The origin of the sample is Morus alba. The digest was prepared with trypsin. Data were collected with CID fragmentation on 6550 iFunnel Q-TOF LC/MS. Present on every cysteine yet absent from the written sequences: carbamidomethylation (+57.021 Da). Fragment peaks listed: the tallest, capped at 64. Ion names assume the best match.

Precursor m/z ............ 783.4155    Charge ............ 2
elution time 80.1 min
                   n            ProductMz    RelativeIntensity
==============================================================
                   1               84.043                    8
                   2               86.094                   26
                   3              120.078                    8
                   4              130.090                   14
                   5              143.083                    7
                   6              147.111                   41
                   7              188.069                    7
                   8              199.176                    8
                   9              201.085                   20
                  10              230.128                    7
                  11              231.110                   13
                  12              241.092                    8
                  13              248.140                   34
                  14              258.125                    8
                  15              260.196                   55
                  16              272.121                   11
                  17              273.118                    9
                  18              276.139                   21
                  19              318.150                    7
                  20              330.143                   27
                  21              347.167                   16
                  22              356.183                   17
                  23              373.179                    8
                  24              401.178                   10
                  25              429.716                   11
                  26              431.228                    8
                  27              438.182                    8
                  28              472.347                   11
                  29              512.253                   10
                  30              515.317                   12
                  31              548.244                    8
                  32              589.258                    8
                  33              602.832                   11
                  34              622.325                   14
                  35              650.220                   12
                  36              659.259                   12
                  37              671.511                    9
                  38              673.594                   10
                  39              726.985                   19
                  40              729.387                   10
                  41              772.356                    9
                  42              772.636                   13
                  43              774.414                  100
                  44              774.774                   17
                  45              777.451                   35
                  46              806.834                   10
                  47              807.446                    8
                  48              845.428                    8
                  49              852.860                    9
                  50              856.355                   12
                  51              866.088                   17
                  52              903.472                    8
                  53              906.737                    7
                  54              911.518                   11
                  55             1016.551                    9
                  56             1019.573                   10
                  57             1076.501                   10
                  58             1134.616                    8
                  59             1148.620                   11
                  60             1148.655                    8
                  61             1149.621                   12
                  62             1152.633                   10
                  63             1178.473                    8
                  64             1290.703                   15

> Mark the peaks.
y1 (147.111), y2 (260.196), y4 (472.347), y7 (777.451), y9 (1019.573), y10 (1148.620), y12 (1290.703), b2 (276.139), b3 (347.167), b2-H2O (258.125), b3-NH3 (330.143), b4-NH3 (401.178), b6-NH3 (659.259), b7-NH3 (772.356), a2 (248.140), parent-H2O^2 (774.414), int. AE (201.085), int. AAE (272.121), int. SMVL (431.228), imm L/I (86.094), imm F (120.078), y10 13C (1149.621)

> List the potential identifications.
* QFAAEEISSMVLIK: 99%

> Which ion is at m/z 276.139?
Ion b2 is the peak at m/z 276.139: the first 2 residues (QF), charge 1+.

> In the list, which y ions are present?
y1, y2, y4, y7, y9, y10 and y12.

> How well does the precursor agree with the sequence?
The error is -0.4 ppm, given a calculated m/z of 783.4158.